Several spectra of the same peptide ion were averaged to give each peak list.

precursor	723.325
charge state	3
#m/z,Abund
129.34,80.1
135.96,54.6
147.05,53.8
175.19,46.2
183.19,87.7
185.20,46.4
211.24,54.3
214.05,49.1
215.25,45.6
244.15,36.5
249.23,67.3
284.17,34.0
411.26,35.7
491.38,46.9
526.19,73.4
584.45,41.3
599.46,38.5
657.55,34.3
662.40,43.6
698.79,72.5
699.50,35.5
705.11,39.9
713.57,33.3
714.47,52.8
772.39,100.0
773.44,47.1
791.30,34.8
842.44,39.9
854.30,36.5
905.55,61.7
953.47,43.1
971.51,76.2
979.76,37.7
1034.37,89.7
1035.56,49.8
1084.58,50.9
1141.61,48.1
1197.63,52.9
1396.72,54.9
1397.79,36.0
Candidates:
1. PLAEDMDPSAGIEEEYHHK - firm
Modifications: none; Elemental formula: C93H138N24O34S; Monoisotopic mass: 2166.9528 Da; Intensity explained: 54%; Bond coverage: 11 of 18; Order taken from the database: P1-L2, A3-E4, M6-D7, P8-A10, G11-I12, Y16-H17
Ion assignments: 147.05 is y1, 284.17 is y2, 584.45 is y4, 713.57 is y5, 842.44 is y6, 971.51 is y7, 1141.61 is y9, 1396.72 is y12, 698.79 is y12++, 979.76 is y17++, 211.24 is b2, 411.26 is b4, 526.19 is b5, 772.39 is b7, 1197.63 is b12, 599.46 is b12++, 183.19 is a2, 1084.58 is y8 or b11, 135.96 is immonium Y, 773.44 is b7 13C, 1397.79 is y12 13C

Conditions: Taxonomy: Zea mays. Note that fragmentation was by HCD. Fragment tolerance: 0.5 m/z.